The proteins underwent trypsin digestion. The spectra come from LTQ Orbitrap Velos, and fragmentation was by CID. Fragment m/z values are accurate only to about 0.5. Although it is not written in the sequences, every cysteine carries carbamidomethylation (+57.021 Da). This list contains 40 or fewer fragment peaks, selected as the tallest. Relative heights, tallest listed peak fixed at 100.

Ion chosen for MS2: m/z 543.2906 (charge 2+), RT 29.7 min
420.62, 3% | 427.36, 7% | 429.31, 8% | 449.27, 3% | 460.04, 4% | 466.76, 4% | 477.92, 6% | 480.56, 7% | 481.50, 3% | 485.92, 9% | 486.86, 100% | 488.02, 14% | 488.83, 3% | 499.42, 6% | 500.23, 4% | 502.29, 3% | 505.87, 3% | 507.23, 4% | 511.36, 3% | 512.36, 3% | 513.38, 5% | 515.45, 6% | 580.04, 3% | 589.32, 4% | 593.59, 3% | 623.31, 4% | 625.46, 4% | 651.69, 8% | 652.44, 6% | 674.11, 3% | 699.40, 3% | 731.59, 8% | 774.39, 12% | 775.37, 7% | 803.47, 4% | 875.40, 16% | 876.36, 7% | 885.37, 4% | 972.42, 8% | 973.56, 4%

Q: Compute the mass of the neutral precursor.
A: The neutral mass is 1084.567 Da, from (m/z − 1.00728) × 2.

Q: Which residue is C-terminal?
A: Lysine, K.

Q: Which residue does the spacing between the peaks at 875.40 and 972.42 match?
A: The gap is 97.02, which matches proline (P), residue mass 97.05.

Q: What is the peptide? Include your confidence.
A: {"IPTGQEYAAK(+8)": "very strong, 99%"}

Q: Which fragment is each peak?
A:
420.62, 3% [none] | 427.36, 7% [none] | 429.31, 8% [none] | 449.27, 3% [none] | 460.04, 4% [none] | 466.76, 4% [none] | 477.92, 6% [none] | 480.56, 7% [none] | 481.50, 3% [none] | 485.92, 9% [none] | 486.86, 100% [y9(2+)] | 488.02, 14% [none] | 488.83, 3% [none] | 499.42, 6% [none] | 500.23, 4% [none] | 502.29, 3% [none] | 505.87, 3% [none] | 507.23, 4% [none] | 511.36, 3% [none] | 512.36, 3% [none] | 513.38, 5% [none] | 515.45, 6% [none] | 580.04, 3% [none] | 589.32, 4% [y5] | 593.59, 3% [none] | 623.31, 4% [none] | 625.46, 4% [none] | 651.69, 8% [none] | 652.44, 6% [none] | 674.11, 3% [none] | 699.40, 3% [y6-H2O] | 731.59, 8% [none] | 774.39, 12% [y7] | 775.37, 7% [y7 13C] | 803.47, 4% [none] | 875.40, 16% [y8] | 876.36, 7% [y8 13C] | 885.37, 4% [none] | 972.42, 8% [y9] | 973.56, 4% [y9 13C]